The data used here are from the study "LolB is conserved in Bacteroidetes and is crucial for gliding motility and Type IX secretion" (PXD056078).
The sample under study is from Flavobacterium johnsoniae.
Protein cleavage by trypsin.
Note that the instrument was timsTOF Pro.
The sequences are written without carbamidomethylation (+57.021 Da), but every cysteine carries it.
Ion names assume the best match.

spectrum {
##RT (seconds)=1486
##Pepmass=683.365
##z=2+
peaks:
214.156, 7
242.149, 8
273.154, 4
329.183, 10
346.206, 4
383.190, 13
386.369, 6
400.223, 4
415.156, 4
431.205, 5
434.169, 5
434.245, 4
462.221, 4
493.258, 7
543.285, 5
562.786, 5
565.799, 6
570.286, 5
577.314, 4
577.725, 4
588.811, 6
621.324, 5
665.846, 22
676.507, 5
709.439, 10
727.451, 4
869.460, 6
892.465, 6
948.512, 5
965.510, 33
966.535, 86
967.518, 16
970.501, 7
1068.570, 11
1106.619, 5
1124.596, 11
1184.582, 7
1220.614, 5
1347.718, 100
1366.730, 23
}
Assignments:
m/z 346.206: y3
m/z 709.439: y6
m/z 869.460: y7
m/z 966.535: y8
m/z 1124.596: y10
m/z 242.149: b2
m/z 400.223: b4
m/z 329.183: y3-NH3
m/z 383.190: b4-NH3
m/z 565.799: b10-H2O++
m/z 214.156: a2
m/z 621.324: int PCLIH
First choice: QLGTPCLIHQAK, probability 90%
Formula: C59H100N18O17S; Theoretical neutral mass: 1364.7235 Da; Share of listed intensity explained: 35%; Bonds covered: 5 of 11; Precursor neutral mass: 1364.715 Da